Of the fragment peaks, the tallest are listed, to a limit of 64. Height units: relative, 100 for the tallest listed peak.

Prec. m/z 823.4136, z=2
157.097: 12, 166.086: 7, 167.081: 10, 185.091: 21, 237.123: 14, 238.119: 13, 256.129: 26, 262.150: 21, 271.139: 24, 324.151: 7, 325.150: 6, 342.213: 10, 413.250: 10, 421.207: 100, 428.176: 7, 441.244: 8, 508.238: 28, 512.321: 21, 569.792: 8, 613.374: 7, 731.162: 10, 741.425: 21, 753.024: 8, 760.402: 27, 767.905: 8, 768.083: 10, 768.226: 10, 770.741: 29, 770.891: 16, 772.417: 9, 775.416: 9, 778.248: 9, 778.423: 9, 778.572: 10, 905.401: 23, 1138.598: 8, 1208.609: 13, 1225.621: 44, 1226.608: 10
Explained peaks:
- y1, 166.086
- y2, 237.123
- y3, 324.151
- y4, 421.207
- y5, 508.238
- y9, 905.401
- b2, 342.213
- b4, 512.321
- b5, 613.374
- b6, 741.425
- b10, 1138.598
- b10++, 569.792
- b11, 1225.621
- b11-NH3, 1208.609
- SP-CO internal, 157.097
- SP-H2O internal, 167.081
- SP internal, 185.091
- PSA-H2O internal, 238.119
- PSA internal, 256.129
- K(gg)GI internal, 413.250
- PNES internal, 428.176
Best hit: VK(gg)GITQGPNESPSAF
Chance of being right: 0.99
Alternative assignments: none found
Calculated mass: 1644.8107 Da
Mass error: +1.2 ppm
Matched intensity: 64%
Backbone bonds with an ion: 9 of 14
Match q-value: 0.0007
Specificity: one end was not made by the enzyme
Order not shown by the fragments: V1-K2, G3-I4, G7-E10

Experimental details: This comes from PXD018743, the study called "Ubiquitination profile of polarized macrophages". The sample originates from Mus musculus. Recorded for this sample: material: macrophages; treatment: vehicle (PBS); extract: K-ε-GG ubiquitin remnant peptide enrichment. Enzymatic digestion was performed using trypsin. Instrument: Q Exactive (fragmentation by HCD).